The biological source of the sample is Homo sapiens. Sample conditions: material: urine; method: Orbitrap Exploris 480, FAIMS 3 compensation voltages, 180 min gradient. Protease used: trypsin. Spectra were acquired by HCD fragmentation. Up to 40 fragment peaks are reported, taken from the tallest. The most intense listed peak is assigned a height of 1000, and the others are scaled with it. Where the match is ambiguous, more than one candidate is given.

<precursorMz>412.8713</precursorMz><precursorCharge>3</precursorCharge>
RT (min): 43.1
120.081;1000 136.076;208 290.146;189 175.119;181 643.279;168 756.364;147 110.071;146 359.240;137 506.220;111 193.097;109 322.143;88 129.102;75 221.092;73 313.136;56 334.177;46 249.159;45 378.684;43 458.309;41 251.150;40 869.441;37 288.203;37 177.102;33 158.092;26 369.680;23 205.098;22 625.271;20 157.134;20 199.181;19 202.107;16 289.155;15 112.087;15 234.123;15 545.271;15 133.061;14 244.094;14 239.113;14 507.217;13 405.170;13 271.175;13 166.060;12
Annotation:
120.08 → immonium F
136.08 → immonium Y
290.15 → y_2
175.12 → y_1
643.28 → y_5
756.36 → y_6
110.07 → immonium H
506.22 → y_4
193.10 → internal GY-CO
322.14 → y_5++
221.09 → internal GY
313.14 → y_5-H2O++
334.18 → internal GYI
378.68 → y_6++
251.15 → internal LH
869.44 → y_7
177.10 → a_2
158.09 → y_1-NH3
369.68 → y_6-H2O++
205.10 → b_2
625.27 → y_5-H2O
112.09 → immonium R-NH3
545.27 → y_9++
239.11 → internal HT
405.17 → y_3
Best candidate: FGYILHTDN[Deamidated]R
Probability: 99%
Other contenders: none close
Formula: C56H81N15O17; Precursor mass error: -1.1 ppm; Explained intensity: 85%; Bonds covered: 9 of 9; Taxon: Homo sapiens; Residues the ladder does not order: none